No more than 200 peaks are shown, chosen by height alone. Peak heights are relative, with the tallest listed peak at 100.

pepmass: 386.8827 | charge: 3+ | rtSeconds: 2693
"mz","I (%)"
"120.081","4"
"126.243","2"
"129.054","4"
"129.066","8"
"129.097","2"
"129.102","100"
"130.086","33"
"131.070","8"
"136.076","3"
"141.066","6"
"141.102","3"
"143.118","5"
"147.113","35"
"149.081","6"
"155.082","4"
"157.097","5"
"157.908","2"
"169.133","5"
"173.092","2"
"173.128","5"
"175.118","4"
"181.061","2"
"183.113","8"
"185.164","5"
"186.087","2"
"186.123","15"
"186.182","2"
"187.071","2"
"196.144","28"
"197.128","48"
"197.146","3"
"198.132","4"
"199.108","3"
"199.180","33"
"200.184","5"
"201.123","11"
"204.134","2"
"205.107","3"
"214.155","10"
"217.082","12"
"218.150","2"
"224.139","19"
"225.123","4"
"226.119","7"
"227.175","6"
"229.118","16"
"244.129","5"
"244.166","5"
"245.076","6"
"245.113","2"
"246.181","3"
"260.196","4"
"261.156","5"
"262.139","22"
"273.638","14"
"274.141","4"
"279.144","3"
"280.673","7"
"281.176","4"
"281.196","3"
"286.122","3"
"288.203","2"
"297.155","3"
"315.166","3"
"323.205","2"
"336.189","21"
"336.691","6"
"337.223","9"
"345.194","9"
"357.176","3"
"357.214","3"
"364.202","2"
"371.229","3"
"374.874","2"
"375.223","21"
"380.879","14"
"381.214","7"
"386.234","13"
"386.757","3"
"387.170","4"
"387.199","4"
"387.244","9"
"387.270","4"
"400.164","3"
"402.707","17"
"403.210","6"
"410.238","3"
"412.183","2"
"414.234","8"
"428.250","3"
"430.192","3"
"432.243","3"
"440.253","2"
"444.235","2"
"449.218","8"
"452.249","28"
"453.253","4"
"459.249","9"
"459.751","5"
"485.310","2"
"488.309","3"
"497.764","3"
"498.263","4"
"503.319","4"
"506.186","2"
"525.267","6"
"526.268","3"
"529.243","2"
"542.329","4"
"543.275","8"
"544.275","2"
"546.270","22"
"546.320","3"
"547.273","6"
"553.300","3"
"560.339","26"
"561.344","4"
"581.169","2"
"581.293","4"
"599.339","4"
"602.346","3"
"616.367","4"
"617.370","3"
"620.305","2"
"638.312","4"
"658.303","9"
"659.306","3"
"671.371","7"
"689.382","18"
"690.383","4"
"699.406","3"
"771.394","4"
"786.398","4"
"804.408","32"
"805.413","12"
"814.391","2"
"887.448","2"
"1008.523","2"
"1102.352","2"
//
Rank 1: QLLDEGKLDK
Estimated probability: 99%
Mods: none; Chemical formula: C50H87N13O18; Calculated mass: 1157.6292 Da; Matched intensity: 61%; Backbone bonds with an ion: 8 of 9; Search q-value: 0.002; Source protein: Nop domain-containing protein (AXG93_3105s1200, A0A176WKQ4); Residues: 113-122; Neutral mass: 1157.626 Da; Specificity: one end was not made by the enzyme; Stretches of unproven order: Q1-L2
Peak assignments:
mz,ion
129.102,y1-H2O
147.113,y1
130.086,y1-NH3
199.180,int(LL-CO)
804.408,y7
452.249,b4-H2O
560.339,y5
262.139,y2
336.189,y6-H2O 2+
375.223,y3
224.139,b2-H2O
689.382,y6
402.707,y7 2+
229.118,int(LD)
186.123,int(GK)
380.879,prec-H2O 3+
217.082,int(DE-CO)
805.413,y7 isotope
201.123,int(LD-CO)
214.155,a2
459.249,y8 2+
345.194,y6 2+
337.223,b3-H2O
414.234,int(GKLD)
671.371,y6-H2O
381.214,prec-H2O 3+ isotope
280.673,y5 2+
245.076,int(DE)
403.210,y7 2+ isotope
336.691,y6-H2O 2+ isotope
227.175,int(LL)
459.751,y8 2+ isotope
244.129,y2-H2O
200.184,int(LL-CO) isotope
225.123,b2-NH3
786.398,y7-H2O
561.344,y5 isotope
503.319,y4
638.312,b6-H2O
281.176,y5 2+ isotope
581.293,b5-H2O
542.329,y5-H2O
690.383,y6 isotope
453.253,b4-H2O isotope
315.166,int(EGK)
430.192,int(DEGK)
357.214,y3-H2O
428.250,int(EGKL)
297.155,int(EGK-H2O)
497.764,b9-H2O 2+
245.113,y2-NH3
485.310,y4-H2O
187.071,int(EG)
440.253,b8-H2O 2+

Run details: The sample derives from Marchantia polymorpha. The sample was digested using trypsin. Spectra were acquired by HCD fragmentation; the instrument was Orbitrap Exploris 480.